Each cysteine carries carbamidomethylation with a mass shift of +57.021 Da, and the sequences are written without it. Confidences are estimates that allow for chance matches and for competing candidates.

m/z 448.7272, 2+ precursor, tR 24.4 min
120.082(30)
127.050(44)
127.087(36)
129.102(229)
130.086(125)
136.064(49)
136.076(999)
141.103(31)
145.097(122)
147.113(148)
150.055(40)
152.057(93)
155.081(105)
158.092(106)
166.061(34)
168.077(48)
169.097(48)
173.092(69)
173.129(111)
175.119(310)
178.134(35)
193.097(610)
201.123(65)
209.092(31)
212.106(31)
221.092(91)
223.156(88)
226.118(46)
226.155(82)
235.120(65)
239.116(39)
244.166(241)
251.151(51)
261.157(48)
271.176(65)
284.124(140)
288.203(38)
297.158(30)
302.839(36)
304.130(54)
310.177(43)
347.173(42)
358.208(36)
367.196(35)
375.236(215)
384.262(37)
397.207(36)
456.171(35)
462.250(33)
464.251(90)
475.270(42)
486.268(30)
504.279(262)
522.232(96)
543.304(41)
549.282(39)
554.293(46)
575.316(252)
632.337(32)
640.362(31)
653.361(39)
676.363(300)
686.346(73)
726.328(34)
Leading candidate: GYTAESIR
Match confidence: almost certain
Runners-up: n/a
Mods: none
Theoretical neutral mass: 895.4399 Da
Mass error: -0.1 ppm
Intensity explained: 58%
Backbone bonds with an ion: 6 of 7
From protein: Glutamine--tRNA ligase (glnS, B4EV71)
Species: Proteus mirabilis
Fragment assignments:
ion	m/z
y1	175.119
y2	288.203
y3	375.236
y4	504.279
y5	575.316
y6	676.363
b2	221.092
y1-NH3	158.092
y2-NH3	271.176
y3-NH3	358.208
y4-H2O	486.268
b3-H2O	304.130
a2	193.097
int. TA-CO	145.097
int. TA-H2O	155.081
int. TA	173.092
int. SI-CO	173.129
int. SI	201.123
immonium Y	136.076
Probable co-eluting peptide: KPQAEVVEPGYK (3+, m/z 448.91): y1 147.113, b2 226.155, y2 310.177, y3 367.196, y4 464.251, b5 554.293, b6 653.361

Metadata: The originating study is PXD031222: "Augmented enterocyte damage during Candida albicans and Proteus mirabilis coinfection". Organisms in this study: Candida albicans and Proteus mirabilis HI4320. Sample details: strain: HI4320; medium: KBM cell culture medium; treatment: none (unconditioned medium); time: 5 h. Cleaved with trypsin. The spectra were recorded on Q Exactive HF.